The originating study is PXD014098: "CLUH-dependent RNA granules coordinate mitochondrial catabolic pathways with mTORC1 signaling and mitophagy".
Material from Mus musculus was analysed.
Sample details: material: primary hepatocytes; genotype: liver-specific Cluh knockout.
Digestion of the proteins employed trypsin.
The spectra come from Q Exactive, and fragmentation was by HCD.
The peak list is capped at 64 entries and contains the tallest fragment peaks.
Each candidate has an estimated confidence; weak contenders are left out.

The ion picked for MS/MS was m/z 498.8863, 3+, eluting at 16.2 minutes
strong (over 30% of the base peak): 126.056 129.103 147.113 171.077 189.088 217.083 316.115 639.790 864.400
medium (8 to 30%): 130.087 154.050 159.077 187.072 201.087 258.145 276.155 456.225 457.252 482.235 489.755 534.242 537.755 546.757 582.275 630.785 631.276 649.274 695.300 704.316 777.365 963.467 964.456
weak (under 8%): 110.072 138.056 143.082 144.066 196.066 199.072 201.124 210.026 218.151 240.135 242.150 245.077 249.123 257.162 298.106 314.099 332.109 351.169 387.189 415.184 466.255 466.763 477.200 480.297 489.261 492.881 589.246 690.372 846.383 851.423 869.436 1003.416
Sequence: SEDAEVSKDEEEK
Conf.: firm, 99%
Modified residues: none
Molecular formula: C59H95N15O30
Matched intensity: 77%
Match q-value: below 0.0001
Protein match: High mobility group nucleosome-binding domain-containing protein 5 (Hmgn5, Q9JL35)
Precursor neutral mass: 1493.637 Da
Order not fixed by the main ion series: none
Marked peaks: y1 = 147.113, y2 = 276.155, y4 = 534.242, y5 = 649.274, y6 = 777.365, y7 = 864.400, y8 = 963.467, y8++ = 482.235, y9++ = 546.757, y10++ = 582.275, y11++ = 639.790, y12++ = 704.316, b2 = 217.083, b3 = 332.109, b8 = 846.383, y1-H2O = 129.103, y1-NH3 = 130.087, y2-H2O = 258.145, y3-H2O = 387.189, y9-H2O++ = 537.755, y11-H2O++ = 630.785, y11-NH3++ = 631.276, y12-H2O++ = 695.300, b2-H2O = 199.072, b3-H2O = 314.099, b8-NH3++ = 415.184, a2 = 189.088, precursor-H2O+++ = 492.881, DA-CO internal = 159.077, DA internal = 187.072, AE internal = 201.087, ED internal = 245.077, EDA-H2O internal = 298.106, EDA internal = 316.115